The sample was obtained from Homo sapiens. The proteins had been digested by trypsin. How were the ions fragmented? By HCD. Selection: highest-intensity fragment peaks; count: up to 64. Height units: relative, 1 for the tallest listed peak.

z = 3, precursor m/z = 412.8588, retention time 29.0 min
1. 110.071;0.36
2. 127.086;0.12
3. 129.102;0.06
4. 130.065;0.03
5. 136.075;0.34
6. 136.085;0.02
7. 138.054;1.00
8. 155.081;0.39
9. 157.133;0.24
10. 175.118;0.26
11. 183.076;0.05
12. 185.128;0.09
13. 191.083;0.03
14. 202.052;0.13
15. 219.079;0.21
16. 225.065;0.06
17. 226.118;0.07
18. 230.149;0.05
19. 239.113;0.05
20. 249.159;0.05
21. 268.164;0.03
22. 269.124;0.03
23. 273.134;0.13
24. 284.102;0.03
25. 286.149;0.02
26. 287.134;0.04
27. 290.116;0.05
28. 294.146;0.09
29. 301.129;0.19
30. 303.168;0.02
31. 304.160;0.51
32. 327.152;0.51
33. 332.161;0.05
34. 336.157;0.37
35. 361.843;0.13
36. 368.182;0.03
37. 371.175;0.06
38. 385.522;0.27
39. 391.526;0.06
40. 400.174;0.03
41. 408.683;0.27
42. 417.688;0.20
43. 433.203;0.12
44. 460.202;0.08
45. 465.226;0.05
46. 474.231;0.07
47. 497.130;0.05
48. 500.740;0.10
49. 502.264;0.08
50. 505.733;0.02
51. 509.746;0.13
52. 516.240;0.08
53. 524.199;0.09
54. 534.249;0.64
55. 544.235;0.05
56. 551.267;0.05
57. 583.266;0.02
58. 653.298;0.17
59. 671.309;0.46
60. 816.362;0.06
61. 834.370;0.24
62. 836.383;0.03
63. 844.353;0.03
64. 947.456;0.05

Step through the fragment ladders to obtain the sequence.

The neutral mass of the precursor (m/z 412.8588, 3+) is 1235.555 Da.

The y series goes from the C-terminus, and its starting value is water plus a proton (19.018):
y1 175.118: +156.100 = R
y2 304.160: +129.042 = E
y3 433.203: +129.043 = E
y4 534.249: +101.046 = T
y5 671.309: +137.060 = H
y6 834.370: +163.061 = Y
y7 947.456: +113.086 = L/I
Going from the last y ion to the whole peptide (MH+): 289.11 = an unassigned stretch

b series read N-terminus first; origin at a proton (1.007):
b2 219.079: +218.072 = a mass that would fit A + M(+15.99), or M + S
b3 290.116: +71.037 = A

These singly charged ions give only part of the sequence: <218.072>ALYHTEER. L is written for L/I.

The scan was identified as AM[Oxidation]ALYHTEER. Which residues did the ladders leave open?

218.072 = AM[Oxidation] (calculated 218.073)
Calculated mass 1235.560 Da; observed 1235.555 Da.

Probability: 99%
Fragment assignments: y1 at 175.118 | y2 at 304.160 | y3 at 433.203 | y4 at 534.249 | y5 at 671.309 | y5(2+) at 336.157 | y6 at 834.370 | y6(2+) at 417.688 | y7 at 947.456 | y7(2+) at 474.231 | y8(2+) at 509.746 | y9(2+) at 583.266 | b2 at 219.079 | b3 at 290.116 | y2-H2O at 286.149 | y2-NH3 at 287.134 | y4-H2O at 516.240 | y5-H2O at 653.298 | y5-H2O(2+) at 327.152 | y6-H2O at 816.362 | y6-H2O(2+) at 408.683 | y7-H2O(2+) at 465.226 | y8-H2O(2+) at 500.740 | y9-CH4SO(2+) at 551.267 | b2-CH4SO at 155.081 | b3-CH4SO at 226.118 | b5-CH4SO at 502.264 | a2 at 191.083 | p-CH4SO(3+) at 391.526 | int(AL-CO) at 157.133 | int(AL) at 185.128 | int(HT) at 239.113 | int(YH-CO) at 273.134 | int(YH) at 301.129 | int(M[Oxidation]AL) at 332.161 | imm(H) at 110.071 | imm(Y) at 136.075